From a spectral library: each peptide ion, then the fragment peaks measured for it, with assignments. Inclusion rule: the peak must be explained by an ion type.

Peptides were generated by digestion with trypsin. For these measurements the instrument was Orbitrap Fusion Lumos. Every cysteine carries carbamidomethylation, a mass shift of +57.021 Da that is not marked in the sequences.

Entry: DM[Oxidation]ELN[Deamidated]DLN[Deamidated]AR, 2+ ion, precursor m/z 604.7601
[175.119] 24 <y1>
[199.072] 26 <b2-CH4SO>
[235.076] 36 <a2>
[246.157] 86 <y2>
[263.071] 52 <b2>
[328.115] 16 <b3-CH4SO>
[361.185] 10 <y3>
[392.114] 30 <b3>
[474.269] 22 <y4>
[589.297] 32 <y5>
[704.324] 74 <y6>
[817.408] 66 <y7>
[928.445] 22 <y8-H2O>
[946.459] 100 <y8>
Conf.: very high, 99%

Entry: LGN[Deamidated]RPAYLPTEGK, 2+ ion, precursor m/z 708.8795
[129.103] 35 <y1-H2O>
[130.087] 9 <y1-NH3>
[136.076] 15 <Imm-Y>
[147.113] 21 <y1>
[186.125] 9 <y2-H2O>
[199.108] 8 <int(PT)>
[204.135] 50 <y2>
[310.140] 8 <int(PTE-H2O)>
[315.167] 25 <y3-H2O>
[328.152] 8 <int(PTE)>
[333.180] 16 <y3>
[442.244] 13 <b4>
[513.268] 11 <y5-H2O>
[531.280] 44 <y5>
[566.317] 9 <y10²⁺>
[699.873] 15 <precursor-H2O²⁺>
[745.400] 12 <a7>
[773.395] 35 <b7>
[858.485] 49 <a8>
[886.479] 100 <b8>
[1056.580] 10 <a10>
[1066.572] 10 <b10-H2O>
[1084.581] 17 <b10>
[1185.624] 16 <a11>
[1213.620] 35 <b11>
[1270.640] 12 <b12>
Conf.: high, 95%